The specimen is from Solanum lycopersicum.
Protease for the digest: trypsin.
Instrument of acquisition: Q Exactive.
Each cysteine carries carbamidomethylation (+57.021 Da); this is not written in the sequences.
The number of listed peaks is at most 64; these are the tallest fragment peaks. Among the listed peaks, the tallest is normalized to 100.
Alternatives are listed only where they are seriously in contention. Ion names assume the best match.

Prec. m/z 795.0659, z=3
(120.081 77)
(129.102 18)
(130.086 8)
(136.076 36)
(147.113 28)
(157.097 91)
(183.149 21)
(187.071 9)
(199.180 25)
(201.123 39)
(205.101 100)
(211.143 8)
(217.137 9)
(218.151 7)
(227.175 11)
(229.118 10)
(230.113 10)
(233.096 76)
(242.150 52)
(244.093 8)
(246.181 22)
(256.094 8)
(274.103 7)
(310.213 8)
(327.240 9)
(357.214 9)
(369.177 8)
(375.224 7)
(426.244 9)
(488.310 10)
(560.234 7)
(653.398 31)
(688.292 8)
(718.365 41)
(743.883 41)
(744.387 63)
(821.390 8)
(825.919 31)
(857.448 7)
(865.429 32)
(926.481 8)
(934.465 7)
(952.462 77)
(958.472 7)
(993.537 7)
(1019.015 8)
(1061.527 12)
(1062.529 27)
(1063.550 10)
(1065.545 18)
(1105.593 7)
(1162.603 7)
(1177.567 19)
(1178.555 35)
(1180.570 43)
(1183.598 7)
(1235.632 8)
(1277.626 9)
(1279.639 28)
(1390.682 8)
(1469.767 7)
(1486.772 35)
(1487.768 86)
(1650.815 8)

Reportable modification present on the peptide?
No, none to report.

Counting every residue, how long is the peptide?
23 residues in total.

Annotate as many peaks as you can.
147.11 (y1 +K) | 246.18 (y2 +V) | 375.22 (y3 +E) | 488.31 (y4 +L) | 718.37 (y6 +DD) | 865.43 (y7 +F) | 952.46 (y8 +S) | 1065.55 (y9 +L) | 1180.57 (y10 +D) | 1279.64 (y11 +V) | 242.15 (b3 +AGL) | 129.10 (y1-18) | 130.09 (y1-17) | 357.21 (y3-18) | 1390.68 (y12-17) | 1062.53 (y20-18^2+) | 120.08 (imm. F)

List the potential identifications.
AGLLSSSTSATQVDLSFDDLEVK 0.99

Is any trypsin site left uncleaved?
No site was missed.